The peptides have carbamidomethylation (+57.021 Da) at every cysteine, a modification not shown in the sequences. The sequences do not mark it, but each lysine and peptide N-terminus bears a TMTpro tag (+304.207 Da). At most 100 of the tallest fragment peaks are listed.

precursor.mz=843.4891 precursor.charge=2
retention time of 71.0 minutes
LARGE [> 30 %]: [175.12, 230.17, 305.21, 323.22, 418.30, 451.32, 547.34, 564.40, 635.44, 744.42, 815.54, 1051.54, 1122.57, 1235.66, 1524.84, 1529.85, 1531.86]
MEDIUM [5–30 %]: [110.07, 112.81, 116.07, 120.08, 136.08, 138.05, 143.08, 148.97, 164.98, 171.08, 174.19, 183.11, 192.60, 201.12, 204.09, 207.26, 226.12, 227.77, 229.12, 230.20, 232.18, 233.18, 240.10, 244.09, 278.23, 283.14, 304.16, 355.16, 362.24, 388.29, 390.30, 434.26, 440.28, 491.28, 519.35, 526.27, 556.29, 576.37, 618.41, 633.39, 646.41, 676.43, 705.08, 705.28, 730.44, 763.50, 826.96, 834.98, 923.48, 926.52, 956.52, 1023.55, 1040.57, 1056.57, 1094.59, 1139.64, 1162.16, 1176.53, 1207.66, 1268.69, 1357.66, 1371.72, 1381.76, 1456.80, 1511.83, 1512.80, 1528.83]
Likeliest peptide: LEVNM[+31.9898]QALK
How sure: 90%
Chemical formula: C61[13C]14H130N14[15N]4O22S; Calculated monoisotopic mass: 1684.9679 Da; Intensity explained: 37%; Cleavages seen: 8 of 8; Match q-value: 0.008; Organism: Homo sapiens; Precursor neutral mass: 1684.964 Da
Annotated peaks:
mz,ion
451.32,y1
564.40,y2
635.44,y3
763.50,y4
926.52,y5
1040.57,y6
1139.64,y7
1268.69,y8
418.30,b1
547.34,b2
646.41,b3
923.48,b5
1051.54,b6
1122.57,b7
1235.66,b8
1023.55,y6-NH3
390.30,a1
519.35,a2
618.41,a3
1094.59,a7
1207.66,a8
834.98,p-NH3++
305.21,whole tag

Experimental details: Source organism: Homo sapiens. Protein cleavage by trypsin. Recorded with HCD fragmentation (instrument: Orbitrap Exploris 480).